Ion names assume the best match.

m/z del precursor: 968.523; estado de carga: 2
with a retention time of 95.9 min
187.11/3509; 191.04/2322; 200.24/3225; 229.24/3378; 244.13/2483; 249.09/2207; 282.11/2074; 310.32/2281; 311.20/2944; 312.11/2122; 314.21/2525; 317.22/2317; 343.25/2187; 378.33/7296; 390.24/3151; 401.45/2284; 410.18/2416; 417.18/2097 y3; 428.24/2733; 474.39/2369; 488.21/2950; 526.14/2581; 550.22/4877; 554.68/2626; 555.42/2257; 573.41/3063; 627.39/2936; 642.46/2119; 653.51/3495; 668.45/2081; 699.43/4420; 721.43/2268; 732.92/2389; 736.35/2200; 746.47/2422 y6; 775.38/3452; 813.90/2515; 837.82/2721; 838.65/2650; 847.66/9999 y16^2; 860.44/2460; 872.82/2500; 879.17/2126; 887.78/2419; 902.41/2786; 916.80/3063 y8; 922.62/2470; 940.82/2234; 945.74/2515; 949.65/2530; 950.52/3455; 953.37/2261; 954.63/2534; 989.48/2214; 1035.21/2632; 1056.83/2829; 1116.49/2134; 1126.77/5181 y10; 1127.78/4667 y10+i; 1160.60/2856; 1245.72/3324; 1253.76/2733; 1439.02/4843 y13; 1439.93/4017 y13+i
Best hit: LEPGTPSQPIGLDTLLER
Conf.: good
Other possibilities: none found
Molecular formula: C85H142N22O29
Monoisotopic mass: 1935.0313 Da
Explained intensity: 19%
Bond coverage: 6 of 17
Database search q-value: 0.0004
Protein match: Flavin monoamine oxidase-related protein (DR_A0274, Q9RYN6)
Location: 238-255
Species: Deinococcus radiodurans

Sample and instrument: The proteins were cleaved with trypsin. Fragment ions were generated by HCD. Fragment m/z values are accurate only to about 0.5.